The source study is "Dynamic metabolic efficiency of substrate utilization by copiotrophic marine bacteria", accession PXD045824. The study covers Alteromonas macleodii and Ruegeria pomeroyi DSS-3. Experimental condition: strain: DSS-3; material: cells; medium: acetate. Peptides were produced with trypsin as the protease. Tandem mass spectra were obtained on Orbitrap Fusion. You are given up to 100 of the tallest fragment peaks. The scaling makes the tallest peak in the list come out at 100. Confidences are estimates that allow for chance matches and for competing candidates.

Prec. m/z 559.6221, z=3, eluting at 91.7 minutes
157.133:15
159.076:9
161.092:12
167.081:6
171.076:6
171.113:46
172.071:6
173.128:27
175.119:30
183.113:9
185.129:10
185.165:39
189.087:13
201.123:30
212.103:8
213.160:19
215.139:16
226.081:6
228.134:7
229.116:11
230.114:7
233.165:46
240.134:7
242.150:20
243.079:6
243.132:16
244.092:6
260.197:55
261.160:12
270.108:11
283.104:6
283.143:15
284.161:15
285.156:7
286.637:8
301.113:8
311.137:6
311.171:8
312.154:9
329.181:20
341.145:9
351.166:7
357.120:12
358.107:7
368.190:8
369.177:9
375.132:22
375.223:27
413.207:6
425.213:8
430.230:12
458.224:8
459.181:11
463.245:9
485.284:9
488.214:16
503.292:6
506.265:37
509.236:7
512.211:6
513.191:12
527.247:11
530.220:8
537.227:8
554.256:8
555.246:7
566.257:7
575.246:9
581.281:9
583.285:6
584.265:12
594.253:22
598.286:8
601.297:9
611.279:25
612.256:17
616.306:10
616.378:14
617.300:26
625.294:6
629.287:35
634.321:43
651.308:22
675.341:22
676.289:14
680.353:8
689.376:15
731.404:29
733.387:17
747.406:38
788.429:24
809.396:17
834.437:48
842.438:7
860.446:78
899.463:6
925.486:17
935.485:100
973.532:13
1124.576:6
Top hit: VAGTENGITSLQMDIK (confidence 99%)
Modified residues: none | Theoretical neutral mass: 1675.8451 Da | Error: -0.4 ppm | Matched intensity: 40% | Cleavages seen: 12 of 15 | Protein's organism: Ruegeria pomeroyi | Order taken from the database: V1-A2, N6-G7, I15-K16
Fragment assignments: {"y2": 260.197, "y3": 375.223, "y4": 506.265, "y5": 634.321, "y6": 747.406, "y7": 834.437, "y8": 935.485, "b2": 171.113, "b3": 228.134, "b4": 329.181, "b5": 458.224, "b7": 629.287, "y5-H2O": 616.306, "y5-NH3": 617.300, "b4-H2O": 311.171, "b6-H2O": 554.256, "b6-NH3": 555.246, "b7-H2O": 611.279, "b7-NH3": 612.256, "a5": 430.230, "a7": 601.297, "AGT-H2O internal": 212.103, "AGT internal": 230.114, "ENG-H2O internal": 283.104, "NGI internal": 285.156, "ENG internal": 301.113, "QMD internal": 375.132, "LQMD internal": 488.214}